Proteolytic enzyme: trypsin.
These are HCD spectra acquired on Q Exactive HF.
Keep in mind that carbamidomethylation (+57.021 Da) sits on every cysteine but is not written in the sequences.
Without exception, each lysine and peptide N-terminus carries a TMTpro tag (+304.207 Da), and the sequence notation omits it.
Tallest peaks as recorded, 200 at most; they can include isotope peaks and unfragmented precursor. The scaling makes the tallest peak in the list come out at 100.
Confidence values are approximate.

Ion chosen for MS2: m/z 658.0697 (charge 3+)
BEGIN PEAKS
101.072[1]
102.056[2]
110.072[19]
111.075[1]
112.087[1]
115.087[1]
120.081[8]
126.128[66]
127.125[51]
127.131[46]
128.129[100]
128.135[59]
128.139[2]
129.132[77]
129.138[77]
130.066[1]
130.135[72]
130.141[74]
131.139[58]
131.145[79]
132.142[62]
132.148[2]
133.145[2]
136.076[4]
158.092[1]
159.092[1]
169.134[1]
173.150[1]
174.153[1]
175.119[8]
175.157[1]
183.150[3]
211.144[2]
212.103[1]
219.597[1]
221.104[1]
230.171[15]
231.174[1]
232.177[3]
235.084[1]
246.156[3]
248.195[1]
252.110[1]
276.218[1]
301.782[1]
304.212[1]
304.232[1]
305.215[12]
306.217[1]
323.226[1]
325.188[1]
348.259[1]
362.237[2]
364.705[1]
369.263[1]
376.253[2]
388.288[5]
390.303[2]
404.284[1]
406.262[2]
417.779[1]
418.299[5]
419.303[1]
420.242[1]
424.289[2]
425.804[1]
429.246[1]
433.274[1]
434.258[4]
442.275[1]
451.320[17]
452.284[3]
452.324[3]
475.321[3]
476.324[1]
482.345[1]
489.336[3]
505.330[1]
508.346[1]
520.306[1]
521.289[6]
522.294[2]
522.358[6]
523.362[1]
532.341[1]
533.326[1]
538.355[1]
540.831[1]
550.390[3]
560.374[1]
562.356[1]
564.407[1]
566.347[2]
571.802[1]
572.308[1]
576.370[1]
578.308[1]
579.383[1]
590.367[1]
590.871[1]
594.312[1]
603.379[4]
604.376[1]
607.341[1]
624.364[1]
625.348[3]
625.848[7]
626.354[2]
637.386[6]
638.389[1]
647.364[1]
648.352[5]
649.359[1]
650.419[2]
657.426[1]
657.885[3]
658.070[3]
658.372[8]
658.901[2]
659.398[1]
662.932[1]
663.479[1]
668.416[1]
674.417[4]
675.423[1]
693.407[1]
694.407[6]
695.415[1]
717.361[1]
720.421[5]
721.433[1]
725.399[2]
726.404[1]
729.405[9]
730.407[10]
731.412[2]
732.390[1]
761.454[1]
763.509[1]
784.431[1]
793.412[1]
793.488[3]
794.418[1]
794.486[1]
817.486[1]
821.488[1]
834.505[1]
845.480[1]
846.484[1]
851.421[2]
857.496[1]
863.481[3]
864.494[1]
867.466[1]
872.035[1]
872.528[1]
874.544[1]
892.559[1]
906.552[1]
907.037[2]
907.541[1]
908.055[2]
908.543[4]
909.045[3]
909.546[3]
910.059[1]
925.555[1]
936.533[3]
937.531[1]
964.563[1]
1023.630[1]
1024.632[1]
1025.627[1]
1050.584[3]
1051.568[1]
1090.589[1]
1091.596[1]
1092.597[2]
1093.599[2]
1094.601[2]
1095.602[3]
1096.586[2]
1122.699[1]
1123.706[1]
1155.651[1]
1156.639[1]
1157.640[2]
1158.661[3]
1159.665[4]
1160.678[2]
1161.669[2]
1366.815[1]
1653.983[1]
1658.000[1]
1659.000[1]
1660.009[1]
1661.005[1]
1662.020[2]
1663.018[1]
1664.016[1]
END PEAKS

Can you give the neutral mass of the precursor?
With 1.00728 as the proton mass, (m/z − 1.00728) × 3 = 1971.187 Da.

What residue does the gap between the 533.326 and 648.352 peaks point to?
The gap is 115.026, which matches aspartate (D), residue mass 115.027.

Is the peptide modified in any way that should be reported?
No reportable modification.

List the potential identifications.
* EVDKVVGADK - 99%

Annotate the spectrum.
| m/z | ion |
|---|---|
| 102.056 | Imm-E |
| 126.128 | reporter |
| 127.125 | reporter |
| 127.131 | reporter |
| 128.129 | reporter |
| 128.135 | reporter |
| 128.139 | reporter |
| 129.132 | reporter |
| 129.138 | reporter |
| 130.135 | reporter |
| 130.141 | reporter |
| 131.139 | reporter |
| 131.145 | reporter |
| 132.142 | reporter |
| 132.148 | reporter |
| 133.145 | reporter |
| 305.215 | tag ion |
| 306.217 | tag ion iso1 |
| 406.262 | a1 |
| 434.258 | b1 |
| 451.320 | y1 |
| 452.324 | y1 iso1 |
| 505.330 | a2 |
| 533.326 | b2 |
| 540.831 | b4 2+ |
| 566.347 | y2 |
| 590.367 | b5 2+ |
| 590.871 | b5 2+ iso1 |
| 637.386 | y3 |
| 638.389 | y3 iso1 |
| 648.352 | b3 |
| 649.359 | b3 iso1 |
| 658.070 | p 3+ |
| 662.932 | y7 2+ |
| 668.416 | b7 2+ |
| 694.407 | y4 |
| 695.415 | y4 iso1 |

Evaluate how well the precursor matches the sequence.
m/z (calc) = 658.0680; error = +2.6 ppm.

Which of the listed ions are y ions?
y1, y2, y3, y4 and y7.

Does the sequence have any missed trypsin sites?
Total missed: 1 (after K4).